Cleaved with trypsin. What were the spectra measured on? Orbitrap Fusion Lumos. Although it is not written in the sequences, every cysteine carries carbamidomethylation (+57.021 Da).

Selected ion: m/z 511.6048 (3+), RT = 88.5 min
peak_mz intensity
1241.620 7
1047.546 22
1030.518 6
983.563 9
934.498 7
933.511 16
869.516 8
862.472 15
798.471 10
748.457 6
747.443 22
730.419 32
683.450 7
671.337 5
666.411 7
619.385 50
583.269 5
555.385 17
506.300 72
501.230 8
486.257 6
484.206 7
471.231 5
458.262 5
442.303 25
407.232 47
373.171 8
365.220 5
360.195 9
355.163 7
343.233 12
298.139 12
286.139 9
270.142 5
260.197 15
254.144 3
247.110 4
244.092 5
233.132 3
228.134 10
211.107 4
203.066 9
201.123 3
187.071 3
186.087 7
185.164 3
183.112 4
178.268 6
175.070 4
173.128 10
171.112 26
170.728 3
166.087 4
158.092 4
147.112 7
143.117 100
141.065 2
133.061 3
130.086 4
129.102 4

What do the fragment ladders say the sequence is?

Precursor record: m/z 511.6048 | charge 3+ | neutral mass 1531.793 Da.

y ladder, starting at 19.018 for water plus a proton, read from the C-terminus:
y1 147.112: +128.094 = K
y2 260.197: +113.085 = L/I
y3 407.232: +147.035 = M(+15.99)
y4 506.300: +99.068 = V
y5 619.385: +113.085 = L/I
y6 747.443: +128.058 = Q
y7 862.472: +115.029 = D
y8 933.511: +71.039 = A
y9 1047.546: +114.035 = N
Final y -> MH+: 485.25 = a gap, not read here

b ions read from the N-terminal end; the starting point is a proton (1.007):
b2 171.112: +170.105 = tentatively A + V, or G + L/I, order unknown
b3 286.139: +115.027 = D
b4 373.171: +87.032 = S
b5 486.257: +113.086 = L/I
b7 671.337: +185.080 = tentatively A + N, or G + Q, order unknown

Sequence with mass gaps: <gap 170.105>DSLNADQLVM[Oxidation]LK. Mass does not tell L from I, so L stands for either.

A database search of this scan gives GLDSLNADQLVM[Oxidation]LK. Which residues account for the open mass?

GL weighs 170.106, for the gap of 170.105.
Calculated mass 1531.792 Da; observed 1531.793 Da.

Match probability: 99%
Assignments:
  129.10 y1-H2O
  130.09 y1-NH3
  143.12 a2
  147.11 y1
  158.09 int NA-CO
  171.11 b2
  173.13 int SL-CO
  175.07 int DS-CO
  183.11 int SL-H2O
  186.09 int NA
  187.07 int AD
  201.12 int SL
  203.07 int DS
  228.13 int LN
  244.09 int DQ
  247.11 int VM[Oxidation]
  260.20 y2
  286.14 b3
  343.23 y3-CH4SO
  355.16 b4-H2O
  360.20 int LVM[Oxidation]
  373.17 b4
  407.23 y3
  442.30 y4-CH4SO
  458.26 a5
  486.26 b5
  506.30 y4
  555.39 y5-CH4SO
  583.27 b6-NH3
  619.39 y5
  671.34 b7
  730.42 y6-NH3
  747.44 y6
  798.47 y7-CH4SO
  862.47 y7
  933.51 y8
  1030.52 y9-NH3
  1047.55 y9